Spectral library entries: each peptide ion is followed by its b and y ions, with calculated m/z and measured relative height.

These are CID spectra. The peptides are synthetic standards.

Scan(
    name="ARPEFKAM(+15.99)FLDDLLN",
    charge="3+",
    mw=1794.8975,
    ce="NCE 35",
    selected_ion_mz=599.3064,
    moz=[832.4293,775.8872,719.3452],
    relInt=[100.0,18.0,2.0],
    label=["b(14)++","b(13)++","b(12)++"]
)

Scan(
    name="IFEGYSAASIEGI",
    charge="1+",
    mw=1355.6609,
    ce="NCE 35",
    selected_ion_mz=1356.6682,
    moz=[1243.5841,1225.5735,1168.5521,1096.5157,1039.5095,967.4731,926.4254,910.4517,839.3934,768.3563,747.3883,697.3192,660.3563,610.2871,447.2238,390.2024],
    relInt=[10.5,56.6,100.0,11.8,60.5,13.2,26.3,1.3,50.0,23.7,15.8,2.6,7.9,3.9,2.6,1.3],
    label=["y(12)+","b(12)+","b(11)+","y(11)+","b(10)+","y(10)+","b(9)+","y(9)+","b(8)+","b(7)+","y(8)+","b(6)+","y(7)+","b(5)+","b(4)+","b(3)+"]
)

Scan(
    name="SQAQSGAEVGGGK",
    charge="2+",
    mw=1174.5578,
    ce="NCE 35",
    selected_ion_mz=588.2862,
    moz=[1029.4596,972.4381,960.4745,915.4166,889.4374,858.3952,761.3788,759.3268,674.3468,630.2842,617.3253,559.2471,546.2882,544.7702,502.2256,480.7409,445.2223,417.2456,415.1936,381.1931,318.1772,287.1350,261.1557,216.0979,204.1343],
    relInt=[3.0,2.0,100.0,5.0,38.0,15.0,82.0,9.0,48.0,5.0,10.0,9.0,17.0,4.0,16.0,37.0,1.0,17.0,17.0,1.0,26.0,22.0,5.0,40.0,2.0],
    label=["b(12)+","b(11)+","y(11)+","b(10)+","y(10)+","b(9)+","y(9)+","b(8)+","y(8)+","b(7)+","y(7)+","b(6)+","y(6)+","y(12)++","b(5)+","y(11)++","y(10)++","y(5)+","b(4)+","y(9)++","y(4)+","b(3)+","y(3)+","b(2)+","y(2)+"]
)

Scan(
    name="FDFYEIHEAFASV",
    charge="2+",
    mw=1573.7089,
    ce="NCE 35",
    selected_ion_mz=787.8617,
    moz=[1457.6372,1370.6052,1312.6208,1299.5681,1165.5524,1152.4996,1081.4625,1002.4891,952.4199,873.4465,815.3610,760.3624,729.3223,702.2770,685.8062,656.8140,650.2877,623.3035,583.2798,576.7535,573.2344,541.2349,501.7482,494.2609,423.2238,410.1711,276.1554,263.1026],
    relInt=[2.0,100.0,5.0,65.0,12.0,66.0,6.0,18.0,8.0,15.0,10.0,30.0,94.0,12.0,86.0,16.0,26.0,3.0,1.0,3.0,7.0,2.0,2.0,2.0,14.0,8.0,8.0,4.0],
    label=["b(12)+","b(11)+","y(11)+","b(10)+","y(10)+","b(9)+","b(8)+","y(9)+","b(7)+","y(8)+","b(6)+","y(7)+","b(12)++","b(5)+","b(11)++","y(11)++","b(10)++","y(6)+","y(10)++","b(9)++","b(4)+","b(8)++","y(9)++","y(5)+","y(4)+","b(3)+","y(3)+","b(2)+"]
)

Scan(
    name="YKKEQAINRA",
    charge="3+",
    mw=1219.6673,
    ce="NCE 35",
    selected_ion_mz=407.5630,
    moz=[801.4213,748.3988,677.3617,672.3787,566.3171,549.3031,544.3202,529.3093,488.2665,473.2831,465.2618,431.2451,420.2605,374.7030,360.1990,339.1845,336.6930,292.1656,275.1552,246.1561,237.1452,180.6031],
    relInt=[5.0,2.0,1.0,3.0,1.0,2.0,26.0,86.0,2.0,40.0,100.0,5.0,3.0,9.0,47.0,2.0,2.0,5.0,5.0,2.0,3.0,2.0],
    label=["y(7)+","b(6)+","b(5)+","y(6)+","b(9)++","b(4)+","y(5)+","y(9)++","b(8)++","y(4)+","y(8)++","b(7)++","b(3)+","b(6)++","y(3)+","b(5)++","y(6)++","b(2)+","b(4)++","y(2)+","y(4)++","y(3)++"]
)

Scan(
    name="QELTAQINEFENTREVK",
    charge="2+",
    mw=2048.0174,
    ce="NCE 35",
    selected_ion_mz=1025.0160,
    moz=[1803.8508,1791.9236,1678.8395,1674.8082,1577.7919,1506.7546,1417.6594,1378.6962,1303.6165,1265.6121,1151.5691,1022.5266,960.9867,951.9633,902.4290,898.4629,896.4654,875.4581,839.9234,837.9077,789.3995,784.4199,753.8810,746.4155,689.8517,671.3359,633.3097,632.3726,543.2773,531.3250,472.2402,375.2238,371.1925],
    relInt=[10.8,5.4,13.5,5.4,21.6,35.1,2.7,54.1,8.1,100.0,27.0,5.4,8.1,70.3,18.9,5.4,100.0,35.1,48.7,5.4,24.3,8.1,8.1,75.7,8.1,5.4,10.8,16.2,8.1,13.5,5.4,2.7,8.1],
    label=["b(15)+","y(15)+","y(14)+","b(14)+","y(13)+","y(12)+","b(12)+","y(11)+","b(11)+","y(10)+","y(9)+","y(8)+","y(16)++","b(16)++","b(15)++","b(8)+","y(15)++","y(7)+","y(14)++","b(14)++","y(13)++","b(7)+","y(12)++","y(6)+","y(11)++","b(6)+","y(10)++","y(5)+","b(5)+","y(4)+","b(4)+","y(3)+","b(3)+"]
)

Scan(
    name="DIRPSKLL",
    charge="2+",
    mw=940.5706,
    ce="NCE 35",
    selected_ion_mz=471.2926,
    moz=[810.4832,713.4669,697.3992,569.3042,557.3657,460.3130,413.7791,405.7452,385.2194,357.2371,349.2032,245.1860,229.1183],
    relInt=[3.0,2.0,27.0,2.0,4.0,1.0,100.0,42.0,8.0,4.0,5.0,11.0,1.0],
    label=["b(7)+","y(6)+","b(6)+","b(5)+","y(5)+","y(4)+","y(7)++","b(7)++","b(3)+","y(6)++","b(6)++","y(2)+","b(2)+"]
)

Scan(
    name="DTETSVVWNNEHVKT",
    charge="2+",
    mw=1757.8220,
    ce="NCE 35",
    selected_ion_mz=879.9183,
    moz=[1511.6761,1413.7122,1412.6077,1312.6644,1275.5488,1225.6324,1146.5062,1126.5640,1032.4633,1027.4956,918.4203,841.4163,822.4048,820.3892,771.8810,756.3417,732.3410,727.3734,707.3597,656.8359,633.2726,613.3304,563.7856,534.2042,514.2514,484.2878,447.1722,347.2289,346.1245,248.1605],
    relInt=[29.0,10.0,10.0,12.0,6.0,14.0,2.0,82.0,3.0,100.0,7.0,37.0,20.0,6.0,5.0,1.0,16.0,13.0,15.0,4.0,10.0,8.0,1.0,2.0,4.0,9.0,5.0,4.0,2.0,1.0],
    label=["b(13)+","y(12)+","b(12)+","y(11)+","b(11)+","y(10)+","b(10)+","y(9)+","b(9)+","y(8)+","b(8)+","y(7)+","y(14)++","b(14)++","y(13)++","b(13)++","b(7)+","y(6)+","y(12)++","y(11)++","b(6)+","y(5)+","y(9)++","b(5)+","y(8)++","y(4)+","b(4)+","y(3)+","b(3)+","y(2)+"]
)

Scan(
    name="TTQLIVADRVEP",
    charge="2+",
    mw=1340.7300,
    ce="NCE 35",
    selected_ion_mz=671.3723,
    moz=[1139.6418,1011.5833,898.4993,842.4618,785.4152,727.4349,686.3468,656.3978,620.8484,615.3097,613.8406,570.3246,557.3293,506.2953,500.2827,499.7851,444.2453,393.2112,331.1612],
    relInt=[4.0,14.0,37.0,10.0,100.0,24.0,63.0,29.0,7.0,58.0,11.0,17.0,45.0,3.0,15.0,2.0,20.0,2.0,5.0],
    label=["y(10)+","y(9)+","y(8)+","b(8)+","y(7)+","b(7)+","y(6)+","b(6)+","y(11)++","y(5)+","b(11)++","y(10)++","b(5)+","y(9)++","y(4)+","b(9)++","b(4)+","y(7)++","b(3)+"]
)

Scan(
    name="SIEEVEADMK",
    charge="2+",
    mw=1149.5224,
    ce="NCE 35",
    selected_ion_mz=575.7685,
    moz=[1004.4241,950.4135,873.3836,821.3710,758.3567,692.3284,687.3196,593.2599,558.2770,532.2524,475.7104,464.2173,459.2086,411.1891,393.1802,346.6678,330.1660,278.1533,201.1234],
    relInt=[6.0,100.0,8.0,33.0,7.0,24.0,8.0,36.0,32.0,3.0,27.0,20.0,12.0,2.0,16.0,2.0,8.0,8.0,21.0],
    label=["b(9)+","y(8)+","b(8)+","y(7)+","b(7)+","y(6)+","b(6)+","y(5)+","b(5)+","y(9)++","y(8)++","y(4)+","b(4)+","y(7)++","y(3)+","y(6)++","b(3)+","y(2)+","b(2)+"]
)

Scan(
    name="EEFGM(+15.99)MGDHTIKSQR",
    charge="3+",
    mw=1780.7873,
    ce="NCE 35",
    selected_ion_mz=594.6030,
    moz=[762.3583,688.8241,660.3134,586.7957,576.2103,521.2755,518.3045,492.7647,435.2512,390.2096,366.7218,259.0925],
    relInt=[100.0,73.9,21.7,34.8,34.8,73.9,13.0,8.7,26.1,13.0,8.7,8.7],
    label=["y(13)++","y(12)++","y(11)++","y(10)++","b(10)++","y(9)++","y(4)+","y(8)++","y(7)++","y(3)+","y(6)++","b(2)+"]
)

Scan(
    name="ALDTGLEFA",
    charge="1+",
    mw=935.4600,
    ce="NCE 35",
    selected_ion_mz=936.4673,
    moz=[847.4196,752.3461,700.3512,637.3192,571.3086,536.2715,458.2245,401.2031],
    relInt=[100.0,7.0,61.0,9.0,16.0,2.0,3.0,3.0],
    label=["b(8)+","y(7)+","b(7)+","y(6)+","b(6)+","y(5)+","b(5)+","b(4)+"]
)